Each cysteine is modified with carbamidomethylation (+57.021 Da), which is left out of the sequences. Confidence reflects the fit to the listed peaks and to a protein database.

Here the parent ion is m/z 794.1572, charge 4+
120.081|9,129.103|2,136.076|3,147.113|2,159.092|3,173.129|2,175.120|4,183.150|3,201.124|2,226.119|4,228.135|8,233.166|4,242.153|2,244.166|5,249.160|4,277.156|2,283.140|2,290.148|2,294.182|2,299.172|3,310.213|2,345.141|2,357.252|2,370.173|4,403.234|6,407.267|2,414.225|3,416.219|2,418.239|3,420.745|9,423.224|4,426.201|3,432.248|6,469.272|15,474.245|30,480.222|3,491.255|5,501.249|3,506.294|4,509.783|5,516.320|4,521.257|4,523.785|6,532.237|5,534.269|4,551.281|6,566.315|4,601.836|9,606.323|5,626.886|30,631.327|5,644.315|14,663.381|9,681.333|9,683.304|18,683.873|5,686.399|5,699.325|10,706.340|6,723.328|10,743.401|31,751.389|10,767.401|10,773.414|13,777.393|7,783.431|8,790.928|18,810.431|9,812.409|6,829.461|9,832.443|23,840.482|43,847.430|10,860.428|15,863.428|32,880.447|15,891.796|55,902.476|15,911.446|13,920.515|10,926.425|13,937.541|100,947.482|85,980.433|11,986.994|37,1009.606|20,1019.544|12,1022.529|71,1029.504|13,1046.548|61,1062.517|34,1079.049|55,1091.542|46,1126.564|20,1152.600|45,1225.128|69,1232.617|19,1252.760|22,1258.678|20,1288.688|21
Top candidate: VQWSPQGSFLATFHRPGIALWAGDQFEK
Posterior probability: 0.90
Not ruled out: none
Molecular formula: C149H213N39O39 | Monoisotopic mass: 3172.5883 Da | Error: +3.6 ppm | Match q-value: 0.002 | Source protein: Eukaryotic translation initiation factor 3 subunit B (BN1205_053270, B9PYW7) | Species: Toxoplasma gondii | Order taken from the database: V1-Q2, W3-S4, P5-S8, T12-L20, W21-A22, G23-D24, F26-E27
Fragment matches:
120.081: immonium F
129.103: y1-H2O
147.113: y1
159.092: immonium W
228.135: b2
283.140: int PQG
370.173: int SPQG
423.224: y3
501.249: b4
551.281: y4
723.328: y6
863.428: b15-NH3++
891.796: y24+++
911.446: b16-H2O++
980.433: y8
986.994: y17++
1022.529: y18++
1079.049: y19++
1152.600: y20++

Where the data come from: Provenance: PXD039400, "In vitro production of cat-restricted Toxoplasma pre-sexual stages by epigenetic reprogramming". Species listed for the study: Homo sapiens and Toxoplasma gondii RH. Sample details: strain: RH AP2XII-1 mAID / AP2XI-2 mAID; material: infected human foreskin fibroblast cells; genotype: AP2XII-1 and AP2XI-2 conditional double knockdown (auxin-inducible degron); treatment: indole-3-acetic acid (AP2 depletion); time: 48 h; medium: DMEM with 10% fetal bovine serum. Proteins were proteolysed with trypsin. Measured on Q Exactive HF.